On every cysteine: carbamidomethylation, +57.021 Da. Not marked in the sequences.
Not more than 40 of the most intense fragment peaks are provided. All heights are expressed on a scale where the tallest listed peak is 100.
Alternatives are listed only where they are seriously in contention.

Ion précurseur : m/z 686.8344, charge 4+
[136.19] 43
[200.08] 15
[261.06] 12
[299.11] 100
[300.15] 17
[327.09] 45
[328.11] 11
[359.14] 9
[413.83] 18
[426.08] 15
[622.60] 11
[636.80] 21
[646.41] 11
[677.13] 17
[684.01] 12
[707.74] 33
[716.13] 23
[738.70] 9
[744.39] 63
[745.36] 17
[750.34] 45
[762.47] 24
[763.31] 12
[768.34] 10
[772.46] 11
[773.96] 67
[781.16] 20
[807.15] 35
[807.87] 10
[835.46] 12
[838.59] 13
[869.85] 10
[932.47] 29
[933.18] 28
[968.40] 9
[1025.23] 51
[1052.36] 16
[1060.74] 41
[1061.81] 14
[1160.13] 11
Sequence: YYVAQANAGMDEGRKLTDDLVVCR, probability 90%
Bonds covered: 10 of 23
Source protein: DNA-directed RNA polymerase subunit beta (rpoB, A9W8N8)
Location: 622-645
Organism: Methylorubrum extorquens
Observed mass: 2743.308 Da
Order taken from the database: G9-M10, E12-D19, L20-R24
Peak annotations: 136.19 [imm Y]; 299.11 [a2]; 327.09 [b2]; 426.08 [b3]; 646.41 [y5]; 684.01 [y18^3]; 707.74 [y19^3]; 750.34 [y20^3]; 773.96 [y21^3]; 781.16 [y13^2]; 807.15 [y22^3]; 838.59 [y14^2]; 932.47 [y16^2]; 968.40 [y17^2]; 1025.23 [y18^2]; 1060.74 [y19^2]; 1160.13 [y21^2]

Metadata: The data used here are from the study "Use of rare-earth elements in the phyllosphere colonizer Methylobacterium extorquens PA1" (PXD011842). The biological source of the sample is Methylorubrum extorquens PA1. Conditions of this sample: strain: PA1; material: bacterial cells. Cleaved with trypsin. Tandem mass spectra were obtained on Orbitrap Fusion by means of HCD fragmentation. Low-resolution MS/MS; allow 0.5 m/z on fragment masses.